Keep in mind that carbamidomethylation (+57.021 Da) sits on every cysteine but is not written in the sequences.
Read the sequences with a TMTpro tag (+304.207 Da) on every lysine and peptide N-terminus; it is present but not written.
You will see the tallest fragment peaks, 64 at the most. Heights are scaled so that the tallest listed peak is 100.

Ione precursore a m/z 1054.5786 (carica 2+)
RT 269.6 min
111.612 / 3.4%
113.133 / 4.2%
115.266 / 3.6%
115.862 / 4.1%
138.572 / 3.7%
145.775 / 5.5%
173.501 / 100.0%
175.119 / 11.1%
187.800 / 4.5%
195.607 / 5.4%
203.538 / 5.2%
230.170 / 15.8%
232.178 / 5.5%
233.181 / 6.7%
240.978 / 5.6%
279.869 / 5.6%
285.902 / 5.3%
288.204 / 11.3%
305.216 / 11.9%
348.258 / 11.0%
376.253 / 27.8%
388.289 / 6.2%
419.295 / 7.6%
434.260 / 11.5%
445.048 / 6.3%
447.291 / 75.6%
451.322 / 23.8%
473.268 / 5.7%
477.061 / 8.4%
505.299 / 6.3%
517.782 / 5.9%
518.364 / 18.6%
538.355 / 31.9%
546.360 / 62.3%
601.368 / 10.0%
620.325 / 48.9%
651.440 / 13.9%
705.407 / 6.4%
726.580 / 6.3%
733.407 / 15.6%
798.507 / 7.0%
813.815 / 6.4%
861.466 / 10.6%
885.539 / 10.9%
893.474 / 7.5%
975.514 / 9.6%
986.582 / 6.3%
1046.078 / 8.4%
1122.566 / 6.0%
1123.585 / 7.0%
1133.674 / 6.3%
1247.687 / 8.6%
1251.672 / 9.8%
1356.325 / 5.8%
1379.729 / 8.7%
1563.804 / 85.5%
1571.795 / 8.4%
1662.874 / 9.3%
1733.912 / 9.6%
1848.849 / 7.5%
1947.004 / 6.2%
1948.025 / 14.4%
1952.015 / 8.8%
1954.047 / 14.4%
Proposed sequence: EADIQNFTSFISK, confident
Modified residues: only the fixed ones
Theoretical neutral mass: 2107.1447 Da
Bonds covered: 12 of 12
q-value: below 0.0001
Protein: Enoyl-CoA delta isomerase 1, mitochondrial (Eci1, P42125)
Position in protein: 258-270
Taxon: Mus musculus
Observed mass: 2107.143 Da
Stretches of unproven order: none
Ion assignments:
620.33,b3
538.36,y2
451.32,y1
733.41,b4
651.44,y3
305.22,cleaved tag
434.26,b1
885.54,y5
861.47,b5
975.51,b6
1247.69,y8
1046.08,precursor-NH3++
798.51,y4
986.58,y6
505.30,b2

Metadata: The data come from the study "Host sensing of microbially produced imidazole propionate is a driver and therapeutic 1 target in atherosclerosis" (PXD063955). Biological source: Mus musculus. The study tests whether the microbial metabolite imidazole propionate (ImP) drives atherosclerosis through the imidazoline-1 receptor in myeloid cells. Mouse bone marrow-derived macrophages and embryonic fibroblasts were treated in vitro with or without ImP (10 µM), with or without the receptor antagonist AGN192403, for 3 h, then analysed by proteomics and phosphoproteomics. enzyme=trypsin. For these measurements the instrument was Orbitrap Fusion and fragmentation was done by HCD.